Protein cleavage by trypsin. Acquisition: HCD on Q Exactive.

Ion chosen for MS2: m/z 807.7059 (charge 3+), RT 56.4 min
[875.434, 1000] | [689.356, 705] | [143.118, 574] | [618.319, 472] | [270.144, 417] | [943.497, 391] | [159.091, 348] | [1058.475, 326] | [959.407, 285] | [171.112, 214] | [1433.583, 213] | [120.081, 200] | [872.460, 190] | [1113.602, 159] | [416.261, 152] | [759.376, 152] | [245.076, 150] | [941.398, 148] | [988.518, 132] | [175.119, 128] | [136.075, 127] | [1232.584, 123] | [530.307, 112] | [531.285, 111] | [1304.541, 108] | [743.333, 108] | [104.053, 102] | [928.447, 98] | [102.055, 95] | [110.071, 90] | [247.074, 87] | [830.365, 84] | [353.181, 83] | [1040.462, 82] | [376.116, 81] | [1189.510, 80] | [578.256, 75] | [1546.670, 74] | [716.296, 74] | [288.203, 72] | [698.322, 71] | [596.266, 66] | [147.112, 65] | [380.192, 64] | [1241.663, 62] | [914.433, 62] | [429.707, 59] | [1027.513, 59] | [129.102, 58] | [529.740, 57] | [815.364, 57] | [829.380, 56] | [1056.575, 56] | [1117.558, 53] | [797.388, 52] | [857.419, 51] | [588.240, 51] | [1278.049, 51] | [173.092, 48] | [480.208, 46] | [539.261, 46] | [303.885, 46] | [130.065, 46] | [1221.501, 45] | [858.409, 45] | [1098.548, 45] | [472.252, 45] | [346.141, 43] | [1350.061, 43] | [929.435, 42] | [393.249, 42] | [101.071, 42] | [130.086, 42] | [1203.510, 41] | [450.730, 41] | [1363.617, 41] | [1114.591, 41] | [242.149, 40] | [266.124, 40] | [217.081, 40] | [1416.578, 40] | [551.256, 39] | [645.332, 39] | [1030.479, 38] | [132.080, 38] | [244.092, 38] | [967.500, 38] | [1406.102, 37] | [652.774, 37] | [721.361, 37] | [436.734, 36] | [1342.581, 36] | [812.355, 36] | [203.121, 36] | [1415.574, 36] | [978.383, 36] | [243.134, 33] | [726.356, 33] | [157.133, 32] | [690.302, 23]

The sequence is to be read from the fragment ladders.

The neutral mass of the precursor (m/z 807.7059, 3+) is 2420.096 Da.

The y ions, taken from the C-terminus, build up from water plus a proton (19.018):
y1 175.119: +156.101 = R
y2 288.203: +113.084 = L/I
y3 416.261: +128.058 = Q
y4 531.285: +115.024 = D
y5 618.319: +87.034 = S
y6 689.356: +71.037 = A
y7 875.434: +186.078 = W
y8 988.518: +113.084 = L/I
y9 1117.558: +129.040 = E
y10 1232.584: +115.026 = tentatively D
y11 1363.617: +131.033 = M
From the last y ion to the intact peptide (MH+): 1057.49 = a gap that this step does not resolve

Here is the b series, read from the N-terminus and starting from a proton (1.007):
b2 243.134: +242.127 = perhaps E + L/I, or K + N (order unknown)
b3 380.192: +137.058 = H
b5 596.266: +216.074 = perhaps D + T, or E + S (order unknown)
b6 743.333: +147.067 = F
b7 830.365: +87.032 = S
b8 959.407: +129.042 = E
b9 1058.475: +99.068 = V
b10 1189.510: +131.035 = M
b11 1304.541: +115.031 = tentatively D
b12 1433.583: +129.042 = E
b13 1546.670: +113.087 = L/I

The steps fix <242.127>H<216.074>FSEVM<115.031>ELWASDQLR, where a mass stands for residues that they leave open. I and L are not distinguished.

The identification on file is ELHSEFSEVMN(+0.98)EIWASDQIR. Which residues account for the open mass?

EL weighs 242.127, for the gap of 242.127.
SE weighs 216.075, for the gap of 216.074.
N(+0.98) weighs 115.027, for the gap of 115.031.
The peptide's calculated mass is 2420.095 Da.

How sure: very high, 99%
Explained peaks:
101.071 Q immonium
102.055 a1
104.053 M immonium
110.071 H immonium
120.081 F immonium
159.091 W immonium
175.119 y1
217.081 internal-SE
242.149 internal-QI
243.134 b2
244.092 internal-DQ
245.076 internal-N(+0.98)E
247.074 internal-MN(+0.98)
288.203 y2
346.141 internal-VMN(+0.98)
376.116 internal-MN(+0.98)E
380.192 b3
416.261 y3
429.707 y7-NH3^2
480.208 b8^2
529.740 b9^2
531.285 y4
578.256 b5-H2O
596.266 b5
618.319 y5
652.774 b11^2
689.356 y6
743.333 b6
812.355 b7-H2O
830.365 b7
857.419 y7-H2O
858.409 y7-NH3
875.434 y7
941.398 b8-H2O
959.407 b8
988.518 y8
1030.479 a9
1040.462 b9-H2O
1058.475 b9
1117.558 y9
1189.510 b10
1232.584 y10
1304.541 b11
1363.617 y11
1415.574 b12-H2O
1416.578 b12-H2O M+1
1433.583 b12
1546.670 b13